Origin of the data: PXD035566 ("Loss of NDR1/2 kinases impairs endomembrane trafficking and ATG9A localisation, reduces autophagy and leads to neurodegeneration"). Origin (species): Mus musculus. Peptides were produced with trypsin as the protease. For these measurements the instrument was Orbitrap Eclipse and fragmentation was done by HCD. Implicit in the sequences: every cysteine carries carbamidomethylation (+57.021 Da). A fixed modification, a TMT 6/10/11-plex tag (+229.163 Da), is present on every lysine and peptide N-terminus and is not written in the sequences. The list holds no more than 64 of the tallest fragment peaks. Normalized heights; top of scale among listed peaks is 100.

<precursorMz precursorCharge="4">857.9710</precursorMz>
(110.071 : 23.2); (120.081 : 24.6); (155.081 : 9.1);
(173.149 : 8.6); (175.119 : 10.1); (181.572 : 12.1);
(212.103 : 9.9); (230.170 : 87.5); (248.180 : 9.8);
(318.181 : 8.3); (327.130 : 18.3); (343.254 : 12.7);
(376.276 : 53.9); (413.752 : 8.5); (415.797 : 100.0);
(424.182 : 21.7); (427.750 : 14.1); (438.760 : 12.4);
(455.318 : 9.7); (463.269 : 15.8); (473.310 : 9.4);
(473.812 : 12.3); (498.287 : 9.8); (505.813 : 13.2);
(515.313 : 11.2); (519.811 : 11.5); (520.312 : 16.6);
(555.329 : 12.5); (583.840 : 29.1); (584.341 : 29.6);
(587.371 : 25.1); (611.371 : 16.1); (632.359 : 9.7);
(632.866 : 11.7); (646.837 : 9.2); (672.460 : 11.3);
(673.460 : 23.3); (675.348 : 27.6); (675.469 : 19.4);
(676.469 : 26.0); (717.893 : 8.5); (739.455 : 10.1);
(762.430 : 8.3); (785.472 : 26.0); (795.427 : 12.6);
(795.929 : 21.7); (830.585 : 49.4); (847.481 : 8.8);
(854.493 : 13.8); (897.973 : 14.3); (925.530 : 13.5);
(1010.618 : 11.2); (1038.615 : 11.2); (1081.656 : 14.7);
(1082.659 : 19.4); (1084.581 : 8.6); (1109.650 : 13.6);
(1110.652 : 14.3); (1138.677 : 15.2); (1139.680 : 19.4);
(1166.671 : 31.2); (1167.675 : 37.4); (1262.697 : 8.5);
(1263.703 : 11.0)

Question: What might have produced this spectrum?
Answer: ERIPEALAGPPNDFGLFLSDDDPKK (prob. 99%)

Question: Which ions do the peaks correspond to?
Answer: 120.081 is immonium F | 230.170 is intact tag | 318.181 is internal FGL | 327.130 is internal PND | 376.276 is y1 | 415.797 is y3²⁺ | 424.182 is internal PPND | 427.750 is b5²⁺ | 463.269 is b6²⁺ | 473.310 is y4²⁺ | 498.287 is b2-NH3 | 515.313 is b2 | 519.811 is b7²⁺ | 555.329 is b8²⁺ | 583.840 is b9²⁺ | 584.341 is b9²⁺ iso1 | 611.371 is b3-NH3 | 795.427 is b13²⁺ | 795.929 is b13²⁺ iso1 | 830.585 is y3 | 854.493 is b5 | 925.530 is b6 | 1010.618 is a7 | 1038.615 is b7 | 1081.656 is a8 | 1082.659 is a8 iso1 | 1109.650 is b8 | 1110.652 is b8 iso1 | 1138.677 is a9 | 1139.680 is a9 iso1 | 1166.671 is b9 | 1167.675 is b9 iso1 | 1262.697 is y7 | 1263.703 is y7 iso1

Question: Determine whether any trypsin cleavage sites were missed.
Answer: 2; cleavage was missed after R2 and K24.

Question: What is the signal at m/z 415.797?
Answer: That peak, m/z 415.797, is y3²⁺: the last 3 residues (PKK), charge 2+.

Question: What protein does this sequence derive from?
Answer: Talin-1 (Tln1, P26039), residues 34 to 58.

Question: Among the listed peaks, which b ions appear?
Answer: b2, b5, b6, b7, b8, b9 and b13.